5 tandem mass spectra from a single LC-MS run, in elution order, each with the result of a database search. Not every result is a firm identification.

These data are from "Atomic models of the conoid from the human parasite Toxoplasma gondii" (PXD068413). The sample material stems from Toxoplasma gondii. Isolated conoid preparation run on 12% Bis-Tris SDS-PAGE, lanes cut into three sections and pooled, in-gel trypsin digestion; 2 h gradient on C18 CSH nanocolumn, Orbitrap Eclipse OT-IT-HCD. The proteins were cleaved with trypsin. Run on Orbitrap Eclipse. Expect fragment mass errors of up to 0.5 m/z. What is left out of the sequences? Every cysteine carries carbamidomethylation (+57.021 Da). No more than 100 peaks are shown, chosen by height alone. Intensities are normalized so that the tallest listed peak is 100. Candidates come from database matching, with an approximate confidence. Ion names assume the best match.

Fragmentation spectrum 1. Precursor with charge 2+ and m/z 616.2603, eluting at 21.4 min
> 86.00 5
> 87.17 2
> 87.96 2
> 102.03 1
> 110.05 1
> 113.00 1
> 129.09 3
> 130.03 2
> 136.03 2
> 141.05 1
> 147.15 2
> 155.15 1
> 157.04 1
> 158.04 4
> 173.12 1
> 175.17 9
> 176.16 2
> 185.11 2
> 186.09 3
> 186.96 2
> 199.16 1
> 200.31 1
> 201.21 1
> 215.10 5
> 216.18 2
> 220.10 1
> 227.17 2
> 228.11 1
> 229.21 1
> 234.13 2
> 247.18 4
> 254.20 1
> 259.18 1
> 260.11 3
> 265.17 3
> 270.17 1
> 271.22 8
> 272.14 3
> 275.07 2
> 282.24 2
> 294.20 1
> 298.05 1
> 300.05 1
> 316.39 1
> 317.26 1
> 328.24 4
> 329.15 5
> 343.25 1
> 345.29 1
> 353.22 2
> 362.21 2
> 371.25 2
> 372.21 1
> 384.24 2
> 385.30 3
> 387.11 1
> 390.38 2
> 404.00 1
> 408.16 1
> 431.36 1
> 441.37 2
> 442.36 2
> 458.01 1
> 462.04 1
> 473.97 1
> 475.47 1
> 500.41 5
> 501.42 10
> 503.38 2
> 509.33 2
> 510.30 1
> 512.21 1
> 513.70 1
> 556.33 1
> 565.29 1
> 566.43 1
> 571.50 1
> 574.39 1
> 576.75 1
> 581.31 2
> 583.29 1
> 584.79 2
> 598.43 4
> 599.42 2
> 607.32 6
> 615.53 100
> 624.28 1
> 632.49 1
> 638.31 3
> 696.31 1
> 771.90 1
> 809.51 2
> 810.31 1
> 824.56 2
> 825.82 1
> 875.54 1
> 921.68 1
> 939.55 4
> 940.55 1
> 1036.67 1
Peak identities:
- 147.15: y1
- 234.13: y2
- 362.21: y3
- 509.33: y4
- 638.31: y5
- 824.56: y7
- 939.55: y8
- 408.16: b3
- 345.29: y3-NH3
- 275.07: b2-H2O
- 102.03: a1
- 265.17: a2
- 607.32: p-H2O 2+
- 136.03: immonium Y
- 940.55: y8 iso1
Shortlist:
1. EYDGEEFQSK - almost certain, 99%
Chemical formula: C53H74N12O22; Theoretical neutral mass: 1230.5041 Da; Explained intensity: 11%; From protein: EF hand domain-containing protein (TGME49_280480, A0A125YVX1); Neutral mass: 1230.506 Da; Stretches of unproven order: E1-Y2, G4-E5

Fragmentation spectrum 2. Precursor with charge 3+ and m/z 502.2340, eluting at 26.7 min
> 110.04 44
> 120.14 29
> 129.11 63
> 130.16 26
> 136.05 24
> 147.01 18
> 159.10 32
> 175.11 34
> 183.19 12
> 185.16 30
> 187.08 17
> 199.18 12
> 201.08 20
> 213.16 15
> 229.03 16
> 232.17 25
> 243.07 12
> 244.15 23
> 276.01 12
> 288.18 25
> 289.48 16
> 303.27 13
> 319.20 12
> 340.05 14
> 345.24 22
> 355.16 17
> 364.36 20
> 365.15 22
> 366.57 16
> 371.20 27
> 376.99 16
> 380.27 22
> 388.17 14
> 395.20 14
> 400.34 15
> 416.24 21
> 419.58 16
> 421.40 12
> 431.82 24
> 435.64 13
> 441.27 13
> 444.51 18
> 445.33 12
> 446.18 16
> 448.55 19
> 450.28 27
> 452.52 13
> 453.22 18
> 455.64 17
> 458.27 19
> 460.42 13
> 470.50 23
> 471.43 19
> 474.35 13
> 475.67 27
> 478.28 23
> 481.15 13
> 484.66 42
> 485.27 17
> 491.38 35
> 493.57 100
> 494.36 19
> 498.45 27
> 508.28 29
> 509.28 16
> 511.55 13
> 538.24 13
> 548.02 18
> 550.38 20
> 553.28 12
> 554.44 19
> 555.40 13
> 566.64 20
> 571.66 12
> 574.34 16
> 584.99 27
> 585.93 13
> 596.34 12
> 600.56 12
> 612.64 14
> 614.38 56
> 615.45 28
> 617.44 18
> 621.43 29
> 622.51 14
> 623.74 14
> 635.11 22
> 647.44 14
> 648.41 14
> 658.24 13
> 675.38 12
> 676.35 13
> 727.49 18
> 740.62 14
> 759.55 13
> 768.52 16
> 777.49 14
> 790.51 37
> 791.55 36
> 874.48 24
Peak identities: no ion series assigned
Shortlist: no peptide assigned
Neutral mass: 1503.680 Da

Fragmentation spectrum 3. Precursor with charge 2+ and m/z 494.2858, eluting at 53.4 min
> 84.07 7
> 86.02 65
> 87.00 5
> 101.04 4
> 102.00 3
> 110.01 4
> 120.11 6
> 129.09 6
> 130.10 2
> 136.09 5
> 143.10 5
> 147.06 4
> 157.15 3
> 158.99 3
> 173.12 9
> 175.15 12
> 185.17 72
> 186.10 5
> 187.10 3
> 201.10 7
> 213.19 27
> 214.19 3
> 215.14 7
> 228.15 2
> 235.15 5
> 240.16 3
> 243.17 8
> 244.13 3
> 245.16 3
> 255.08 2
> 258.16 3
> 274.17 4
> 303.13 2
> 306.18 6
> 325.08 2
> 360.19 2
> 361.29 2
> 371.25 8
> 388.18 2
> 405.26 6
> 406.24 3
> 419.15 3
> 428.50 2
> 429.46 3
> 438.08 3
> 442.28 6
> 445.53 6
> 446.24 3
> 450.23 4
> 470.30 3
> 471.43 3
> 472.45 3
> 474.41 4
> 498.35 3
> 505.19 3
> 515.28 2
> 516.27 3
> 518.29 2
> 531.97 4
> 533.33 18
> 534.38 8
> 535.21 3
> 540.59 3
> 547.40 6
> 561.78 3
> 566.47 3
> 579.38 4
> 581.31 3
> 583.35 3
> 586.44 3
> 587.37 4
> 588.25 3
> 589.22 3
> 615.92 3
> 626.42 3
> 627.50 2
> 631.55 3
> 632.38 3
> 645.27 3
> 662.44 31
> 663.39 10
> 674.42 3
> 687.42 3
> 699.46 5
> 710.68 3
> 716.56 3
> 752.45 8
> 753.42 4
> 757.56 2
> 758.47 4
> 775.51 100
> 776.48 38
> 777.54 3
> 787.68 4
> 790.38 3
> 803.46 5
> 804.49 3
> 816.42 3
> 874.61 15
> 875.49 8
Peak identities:
- 175.15: y1
- 306.18: y2
- 405.26: y3
- 533.33: y4
- 662.44: y5
- 775.51: y6
- 874.61: y7
- 213.19: b2
- 583.35: b5
- 157.15: y1-H2O
- 516.27: y4-NH3
- 758.47: y6-NH3
- 185.17: a2
- 534.38: y4 iso1
- 663.39: y5 iso1
- 776.48: y6 iso1
- 875.49: y7 iso1
Shortlist:
1. LVLEQVMR - almost certain, 98%
Chemical formula: C43H78N12O12S; Theoretical neutral mass: 986.5583 Da; Explained intensity: 50%; From protein: G protein gamma domain-containing protein (TGME49_252880, S8FDT0); Neutral mass: 986.557 Da; Stretches of unproven order: none

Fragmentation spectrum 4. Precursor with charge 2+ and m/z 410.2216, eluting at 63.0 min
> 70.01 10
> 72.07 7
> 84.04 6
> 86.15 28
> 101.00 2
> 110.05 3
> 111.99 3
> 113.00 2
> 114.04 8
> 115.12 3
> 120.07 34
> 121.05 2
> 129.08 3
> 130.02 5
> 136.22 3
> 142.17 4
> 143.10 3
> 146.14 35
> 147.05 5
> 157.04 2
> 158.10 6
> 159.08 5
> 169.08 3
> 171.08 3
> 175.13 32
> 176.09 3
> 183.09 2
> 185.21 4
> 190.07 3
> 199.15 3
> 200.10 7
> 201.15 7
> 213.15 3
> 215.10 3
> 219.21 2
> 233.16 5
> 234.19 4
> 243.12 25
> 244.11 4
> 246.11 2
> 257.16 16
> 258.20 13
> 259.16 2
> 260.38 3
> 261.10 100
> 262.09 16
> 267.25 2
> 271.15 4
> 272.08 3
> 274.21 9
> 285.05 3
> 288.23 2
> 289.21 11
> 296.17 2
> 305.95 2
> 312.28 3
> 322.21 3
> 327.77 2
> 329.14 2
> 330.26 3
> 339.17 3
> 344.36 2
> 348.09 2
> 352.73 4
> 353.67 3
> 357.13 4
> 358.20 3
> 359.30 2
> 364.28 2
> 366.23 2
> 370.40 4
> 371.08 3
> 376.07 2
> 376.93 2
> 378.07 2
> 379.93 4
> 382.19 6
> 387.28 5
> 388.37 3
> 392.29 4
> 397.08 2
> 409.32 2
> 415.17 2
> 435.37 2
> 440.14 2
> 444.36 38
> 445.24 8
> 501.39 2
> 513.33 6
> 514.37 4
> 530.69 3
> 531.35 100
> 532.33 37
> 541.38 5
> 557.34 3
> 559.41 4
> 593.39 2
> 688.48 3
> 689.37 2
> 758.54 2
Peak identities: no ion series assigned
Shortlist: unknown
Neutral mass: 818.429 Da

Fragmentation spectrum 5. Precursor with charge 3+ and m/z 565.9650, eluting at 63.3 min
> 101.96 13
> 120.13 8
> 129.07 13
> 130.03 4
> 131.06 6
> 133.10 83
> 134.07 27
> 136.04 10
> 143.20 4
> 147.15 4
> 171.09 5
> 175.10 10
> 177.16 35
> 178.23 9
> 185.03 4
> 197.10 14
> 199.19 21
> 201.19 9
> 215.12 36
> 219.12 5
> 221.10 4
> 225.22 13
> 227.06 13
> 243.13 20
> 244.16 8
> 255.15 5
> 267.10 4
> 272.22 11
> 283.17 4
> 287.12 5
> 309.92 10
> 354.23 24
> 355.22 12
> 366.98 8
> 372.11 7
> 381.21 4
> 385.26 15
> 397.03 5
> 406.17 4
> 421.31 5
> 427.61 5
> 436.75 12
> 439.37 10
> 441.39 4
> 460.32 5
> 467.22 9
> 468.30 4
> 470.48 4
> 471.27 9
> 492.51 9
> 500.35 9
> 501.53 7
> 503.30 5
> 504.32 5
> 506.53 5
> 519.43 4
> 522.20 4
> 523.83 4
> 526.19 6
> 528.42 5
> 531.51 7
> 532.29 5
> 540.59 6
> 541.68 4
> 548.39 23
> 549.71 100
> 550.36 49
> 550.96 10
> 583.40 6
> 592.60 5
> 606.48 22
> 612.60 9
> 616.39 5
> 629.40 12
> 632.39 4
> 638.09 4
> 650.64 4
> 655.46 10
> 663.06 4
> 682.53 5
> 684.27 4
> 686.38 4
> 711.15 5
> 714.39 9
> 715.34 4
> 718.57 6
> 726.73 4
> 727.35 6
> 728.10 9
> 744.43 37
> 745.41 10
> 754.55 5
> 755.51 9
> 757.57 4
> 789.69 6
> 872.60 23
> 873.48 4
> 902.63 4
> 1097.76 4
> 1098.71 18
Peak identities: no ion series assigned
Shortlist: unknown
Neutral mass: 1694.873 Da